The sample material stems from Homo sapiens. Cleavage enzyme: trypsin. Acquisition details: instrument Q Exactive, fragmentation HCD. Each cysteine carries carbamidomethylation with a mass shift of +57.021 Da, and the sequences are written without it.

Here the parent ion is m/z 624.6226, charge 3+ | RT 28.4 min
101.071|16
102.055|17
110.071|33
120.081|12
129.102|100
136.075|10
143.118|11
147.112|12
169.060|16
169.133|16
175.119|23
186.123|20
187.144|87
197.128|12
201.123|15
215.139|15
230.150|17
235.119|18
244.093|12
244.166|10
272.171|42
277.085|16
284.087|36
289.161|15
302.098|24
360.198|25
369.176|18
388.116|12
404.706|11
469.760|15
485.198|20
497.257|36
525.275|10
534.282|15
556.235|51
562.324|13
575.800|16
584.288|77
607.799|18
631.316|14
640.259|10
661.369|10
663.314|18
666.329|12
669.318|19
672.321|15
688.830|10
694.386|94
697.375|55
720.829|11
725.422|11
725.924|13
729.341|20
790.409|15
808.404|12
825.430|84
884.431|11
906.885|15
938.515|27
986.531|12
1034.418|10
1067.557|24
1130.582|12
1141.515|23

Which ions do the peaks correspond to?
ion	m/z
y1 +R	175.119
y2 +N	289.161
y3 +A	360.198
y4 +H	497.257
y5 +S	584.288
y6 +L	697.375
y7 +Q	825.430
y8 +I	938.515
y8^2	469.760
y9 +E	1067.557
y9^2	534.282
y10^2 +M[+15.9949]	607.799
y11^2 +E	672.321
y12^2 +N	729.341
b3 +EGD	302.098
y7-NH3	808.404
y7-NH3^2	404.706
y9-H2O^2	525.275
y10-CH4SO^2	575.800
y11-H2O^2	663.314
y12-NH3^2	720.829
b2-H2O	169.060
b3-H2O	284.087
b6-H2O	640.259
a1	102.055
internal LS	201.123
internal NE	244.093
internal EM[+15.9949]	277.085
immonium Q	101.071
immonium H	110.071

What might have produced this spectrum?
EGDLNEM[+15.9949]EIQLSHANR (confident)